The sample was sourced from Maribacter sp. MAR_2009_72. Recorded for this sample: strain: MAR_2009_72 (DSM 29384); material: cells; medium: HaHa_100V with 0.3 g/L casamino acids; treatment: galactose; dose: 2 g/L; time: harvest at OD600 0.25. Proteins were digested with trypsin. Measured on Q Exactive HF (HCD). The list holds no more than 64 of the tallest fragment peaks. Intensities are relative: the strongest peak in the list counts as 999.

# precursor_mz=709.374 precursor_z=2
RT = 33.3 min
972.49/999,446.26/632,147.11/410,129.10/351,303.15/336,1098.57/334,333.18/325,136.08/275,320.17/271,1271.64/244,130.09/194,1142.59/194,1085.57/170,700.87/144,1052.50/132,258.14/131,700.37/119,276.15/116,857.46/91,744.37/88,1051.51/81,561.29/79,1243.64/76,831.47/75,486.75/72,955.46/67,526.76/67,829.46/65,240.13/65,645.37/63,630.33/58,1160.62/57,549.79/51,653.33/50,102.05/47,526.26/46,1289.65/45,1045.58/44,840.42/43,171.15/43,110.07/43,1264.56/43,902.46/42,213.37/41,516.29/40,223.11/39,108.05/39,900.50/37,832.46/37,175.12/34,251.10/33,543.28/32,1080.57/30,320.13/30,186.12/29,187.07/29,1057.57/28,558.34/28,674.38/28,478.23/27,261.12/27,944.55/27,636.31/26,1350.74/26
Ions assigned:
mz,ion
102.05,immonium E
129.10,y1-H2O
130.09,y1-NH3
136.08,immonium Y
147.11,y1
187.07,int. GE
258.14,y2-H2O
276.15,y2
303.15,b2-NH3
320.17,b2
333.18,y3
446.26,y4
478.23,b8-NH3^2+
486.75,b8^2+
516.29,b4
543.28,b9^2+
549.79,y10^2+
561.29,y5
630.33,b5
653.33,int. PVNNLD
674.38,y6
700.37,prec-H2O^2+
700.87,prec-NH3^2+
744.37,b6
829.46,a7
840.42,b7-NH3
857.46,b7
902.46,y8
955.46,b8-NH3
972.49,b8
1057.57,a9
1080.57,y10-H2O
1085.57,b9
1098.57,y10
1142.59,b10
1243.64,a11
1271.64,b11
Assignment: YRPVNNLDLGEK
Reliability: secure
Formula: C62H100N18O20; Matched intensity: 83%; Bonds covered: 9 of 11; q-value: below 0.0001